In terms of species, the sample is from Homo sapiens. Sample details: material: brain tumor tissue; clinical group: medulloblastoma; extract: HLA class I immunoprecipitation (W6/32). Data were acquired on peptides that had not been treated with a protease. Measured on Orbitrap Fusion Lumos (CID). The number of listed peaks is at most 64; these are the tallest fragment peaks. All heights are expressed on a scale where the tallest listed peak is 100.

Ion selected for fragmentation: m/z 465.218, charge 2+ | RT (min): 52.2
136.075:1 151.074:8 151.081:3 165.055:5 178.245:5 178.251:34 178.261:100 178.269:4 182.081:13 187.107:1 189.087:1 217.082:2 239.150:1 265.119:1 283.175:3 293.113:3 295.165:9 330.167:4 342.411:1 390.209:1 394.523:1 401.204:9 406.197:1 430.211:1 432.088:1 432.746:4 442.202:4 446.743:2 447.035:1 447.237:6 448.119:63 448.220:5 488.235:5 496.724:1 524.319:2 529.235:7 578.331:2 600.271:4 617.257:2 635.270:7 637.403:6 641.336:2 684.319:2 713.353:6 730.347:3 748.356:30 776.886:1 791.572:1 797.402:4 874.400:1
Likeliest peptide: SEIASM(ox)LY [99%]
Modified residues: oxidation on M6
Bonds covered: 6 of 7
Protein: KN motif and ankyrin repeat domain-containing protein 2 (KANK2, Q63ZY3)
Location: 819-826
Observed mass: 928.421 Da
Order not fixed by the main ion series: S1-E2
Peaks accounted for: 748.356: b7, 182.081: y1, 295.165: y2, 401.204: b4, 529.235: y4, 635.270: b6, 713.353: y6, 488.235: b5, 600.271: y5, 442.202: y3, 330.167: b3, 730.347: b7-H2O, 217.082: b2, 617.257: b6-H2O, 136.075: Imm-Y, 189.087: a2